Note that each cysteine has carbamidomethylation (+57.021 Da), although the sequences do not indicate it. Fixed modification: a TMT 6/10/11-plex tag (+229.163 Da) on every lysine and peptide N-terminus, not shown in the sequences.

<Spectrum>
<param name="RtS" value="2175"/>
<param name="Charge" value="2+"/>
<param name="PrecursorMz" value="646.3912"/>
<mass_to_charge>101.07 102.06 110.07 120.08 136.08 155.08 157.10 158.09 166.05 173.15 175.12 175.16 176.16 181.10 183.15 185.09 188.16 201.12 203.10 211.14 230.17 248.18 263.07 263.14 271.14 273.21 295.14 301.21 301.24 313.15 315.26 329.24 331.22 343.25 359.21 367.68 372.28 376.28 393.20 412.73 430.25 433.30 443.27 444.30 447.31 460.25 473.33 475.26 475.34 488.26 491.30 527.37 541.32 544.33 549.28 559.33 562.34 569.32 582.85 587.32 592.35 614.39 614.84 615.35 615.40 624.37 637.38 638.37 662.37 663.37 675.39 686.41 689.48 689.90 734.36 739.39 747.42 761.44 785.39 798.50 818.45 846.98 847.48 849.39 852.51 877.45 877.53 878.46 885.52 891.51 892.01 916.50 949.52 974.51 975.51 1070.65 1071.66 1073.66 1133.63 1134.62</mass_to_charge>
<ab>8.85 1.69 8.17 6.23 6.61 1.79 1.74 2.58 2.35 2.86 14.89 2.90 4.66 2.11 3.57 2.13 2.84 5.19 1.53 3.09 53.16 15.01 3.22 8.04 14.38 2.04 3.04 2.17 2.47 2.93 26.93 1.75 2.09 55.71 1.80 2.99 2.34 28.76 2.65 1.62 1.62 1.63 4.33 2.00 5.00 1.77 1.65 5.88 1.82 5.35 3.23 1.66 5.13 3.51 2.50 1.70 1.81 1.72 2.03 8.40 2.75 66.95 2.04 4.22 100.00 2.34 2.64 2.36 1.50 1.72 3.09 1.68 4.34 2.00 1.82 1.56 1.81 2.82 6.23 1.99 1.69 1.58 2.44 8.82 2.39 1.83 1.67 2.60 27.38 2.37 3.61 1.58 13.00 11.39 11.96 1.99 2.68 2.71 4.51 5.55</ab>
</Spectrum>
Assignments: y1 376.28, y2 491.30, y3 592.35, y4 739.39, y6 949.52, y6++ 475.26, b1 343.25, b6 916.50, y4-CH4SO 675.39, y6-CH4SO 885.52, y6-CH4SO++ 443.27, b6-CH4SO 852.51, a1 315.26, prec-CH4SO++ 614.39, prec-H2O++ 637.38, cleaved tag 230.17
First choice: IPLM(+15.99)TDK
Confidence in the match: 95%
Theoretical neutral mass: 1290.7623 Da
Share of listed intensity explained: 42%
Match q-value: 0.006
Source protein: DNA-directed RNA polymerase subunit beta (rpoB, A0ABX6NLD5)
Position in protein: 125-131
Measured neutral mass: 1290.768 Da
Order taken from the database: P2-L3

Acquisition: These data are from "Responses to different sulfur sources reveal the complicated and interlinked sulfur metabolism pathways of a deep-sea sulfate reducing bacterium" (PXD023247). The sample is from Oceanidesulfovibrio marinus. Conditions of this sample: run type: fraction series; strain: CS1; material: cells. Protease used: trypsin. The fragmentation method was HCD, and the measurements were made on Q Exactive Plus.